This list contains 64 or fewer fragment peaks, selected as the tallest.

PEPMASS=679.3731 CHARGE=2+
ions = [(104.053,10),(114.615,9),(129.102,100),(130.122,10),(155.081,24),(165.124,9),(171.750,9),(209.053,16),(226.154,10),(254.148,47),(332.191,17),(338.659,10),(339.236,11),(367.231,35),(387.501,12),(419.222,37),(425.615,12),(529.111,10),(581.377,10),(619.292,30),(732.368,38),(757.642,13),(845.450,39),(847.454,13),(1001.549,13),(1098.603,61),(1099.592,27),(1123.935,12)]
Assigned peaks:
619.292 → y5
732.368 → y6 +I
845.450 → y7 +L
1001.549 → y9 +GV
1098.603 → y10 +P
254.148 → internal-PGV
367.231 → internal-PGVL
104.053 → immonium M
Peptide candidates:
1) MKPGVLIVNC(cam)AR - 0.90
Modifications: carbamidomethylation on C10 | Elemental formula: C58H104N18O15S2 | Calculated monoisotopic mass: 1356.7370 Da | Precursor mass error: -3.9 ppm | Intensity explained: 42% | Protein: D-3-phosphoglycerate dehydrogenase (serA, A0A0K2GHQ9) | Position in protein: 223-234

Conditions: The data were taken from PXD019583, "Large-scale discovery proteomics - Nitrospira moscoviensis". The biological material was derived from Nitrospira moscoviensis. Sample conditions: run type: fraction series; strain: M-1; genome: NZ_CP011801.1; material: cells; medium: NOB mineral salts medium with nitrite; setting: membrane bioreactor, steady state; extract: soluble protein fraction, high pH reversed-phase fractionated; fraction: high pH fraction 7. Peptides were generated by digestion with trypsin. Instrument of acquisition: Q Exactive.